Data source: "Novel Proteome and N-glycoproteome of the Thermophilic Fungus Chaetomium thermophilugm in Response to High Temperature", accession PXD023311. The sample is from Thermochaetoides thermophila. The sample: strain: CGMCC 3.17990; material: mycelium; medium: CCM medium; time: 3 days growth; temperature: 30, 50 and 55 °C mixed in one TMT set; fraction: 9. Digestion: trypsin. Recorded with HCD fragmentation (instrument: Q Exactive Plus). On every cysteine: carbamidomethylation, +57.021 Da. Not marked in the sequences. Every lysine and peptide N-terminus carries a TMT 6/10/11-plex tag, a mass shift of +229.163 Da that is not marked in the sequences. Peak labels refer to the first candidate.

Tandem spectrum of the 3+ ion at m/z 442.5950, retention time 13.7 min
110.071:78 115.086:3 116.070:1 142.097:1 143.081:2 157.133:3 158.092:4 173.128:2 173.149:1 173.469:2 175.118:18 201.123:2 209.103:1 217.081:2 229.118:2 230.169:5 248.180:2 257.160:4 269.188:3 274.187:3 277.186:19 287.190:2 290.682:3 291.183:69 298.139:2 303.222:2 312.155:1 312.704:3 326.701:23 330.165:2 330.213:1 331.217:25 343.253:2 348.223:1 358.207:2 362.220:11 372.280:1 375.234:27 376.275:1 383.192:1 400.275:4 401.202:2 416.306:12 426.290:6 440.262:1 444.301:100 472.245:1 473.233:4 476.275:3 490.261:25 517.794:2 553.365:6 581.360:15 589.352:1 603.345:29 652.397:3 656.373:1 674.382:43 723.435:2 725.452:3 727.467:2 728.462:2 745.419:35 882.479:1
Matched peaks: 175.118 -> y1 +R, 274.187 -> y2 +V, 375.234 -> y3 +T, 490.261 -> y4 +D, 603.345 -> y5 +I, 674.382 -> y6 +A, 745.419 -> y7 +A, 882.479 -> y8 +H, 331.217 -> b1 +T, 444.301 -> b2 +L, 581.360 -> b3 +H, 291.183 -> b3++, 652.397 -> b4 +A, 326.701 -> b4++, 723.435 -> b5 +A, 362.220 -> b5++, 476.275 -> b7++ +ID, 158.092 -> y1-NH3, 257.160 -> y2-NH3, 358.207 -> y3-NH3, 473.233 -> y4-NH3, 656.373 -> y6-H2O, 426.290 -> b2-H2O, 517.794 -> b8-H2O++, 303.222 -> a1, 416.306 -> a2, 553.365 -> a3, 115.086 -> int. AA-CO, 143.081 -> int. AA, 173.128 -> int. TV-CO, 201.123 -> int. TV, 209.103 -> int. HA, 217.081 -> int. DT, 229.118 -> int. ID, 312.155 -> int. IDT-H2O, 330.165 -> int. IDT, 401.202 -> int. AIDT, 110.071 -> immonium H, 230.169 -> whole tag
Likeliest peptide: TLHAAIDTVR
Estimated probability: 0.99
Elemental formula: C55[13C]4H101N16[15N]O17; Calculated monoisotopic mass: 1324.7666 Da; Precursor mass error: -2.6 ppm; Explained intensity: 90%; Source protein: Calcium/calmodulin dependent protein kinase-like protein (CTHT_0016150, G0S266); Protein positions: 312-321; Taxon: Chaetomium thermophilum; Observed mass: 1324.763 Da